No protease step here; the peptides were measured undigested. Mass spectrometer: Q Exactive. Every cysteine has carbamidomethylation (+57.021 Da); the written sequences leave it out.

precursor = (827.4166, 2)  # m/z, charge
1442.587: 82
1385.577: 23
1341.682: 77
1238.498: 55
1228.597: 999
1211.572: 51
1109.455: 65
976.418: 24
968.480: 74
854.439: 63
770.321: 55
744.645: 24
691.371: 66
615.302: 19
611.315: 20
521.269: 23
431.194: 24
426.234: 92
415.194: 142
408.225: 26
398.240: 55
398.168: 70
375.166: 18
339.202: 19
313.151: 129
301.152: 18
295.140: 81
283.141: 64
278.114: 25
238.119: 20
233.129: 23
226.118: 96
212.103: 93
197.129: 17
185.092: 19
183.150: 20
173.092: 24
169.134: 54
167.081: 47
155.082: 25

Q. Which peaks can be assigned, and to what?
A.
155.082 int(TA-H2O)
167.081 b(2)-H2O
173.092 int(TA)
185.092 b(2)
226.118 int(PQ)
278.114 int(YN)
295.140 b(3)-H2O
313.151 b(3)
339.202 int(PQL)
375.166 int(PYN)
398.240 a(4)
408.225 b(4)-H2O
426.234 b(4)
521.269 y(5)
691.371 y(7)
854.439 y(8)
968.480 y(9)
1211.572 y(11)-NH3
1228.597 y(11)
1341.682 y(12)

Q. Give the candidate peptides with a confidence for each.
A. SPQLPYNYAVTASSR
ID confidence: firm